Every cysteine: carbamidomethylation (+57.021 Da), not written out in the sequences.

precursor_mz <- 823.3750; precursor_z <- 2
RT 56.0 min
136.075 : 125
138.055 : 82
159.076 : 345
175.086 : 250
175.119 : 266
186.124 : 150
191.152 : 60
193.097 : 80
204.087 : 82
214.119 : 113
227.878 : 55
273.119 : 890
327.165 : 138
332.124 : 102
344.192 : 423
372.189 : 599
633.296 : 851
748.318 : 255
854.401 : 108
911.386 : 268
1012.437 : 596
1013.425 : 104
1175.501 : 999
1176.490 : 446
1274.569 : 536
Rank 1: SANVVYTYDGNTGER (prob. 99%)
Molecular formula: C69H104N20O27; Monoisotopic mass: 1644.7380 Da; Intensity explained: 81%; Bonds covered: 9 of 14; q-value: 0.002; Order not shown by the fragments: S1-A2, G10-E14
Ion assignments: 175.119 y1; 633.296 y6; 748.318 y7; 911.386 y8; 1012.437 y9; 1175.501 y10; 1274.569 y11; 159.076 b2; 273.119 b3; 372.189 b4; 344.192 a4; 186.124 NV-CO internal; 214.119 NV internal; 136.075 imm(Y)

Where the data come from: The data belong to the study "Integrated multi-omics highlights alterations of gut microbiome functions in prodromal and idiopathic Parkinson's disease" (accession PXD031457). Experimental condition: organism: human gut metagenome; material: feces; clinical group: idiopathic REM sleep behaviour disorder. The peptides come from proteins digested with trypsin. MS/MS acquired on Q Exactive HF.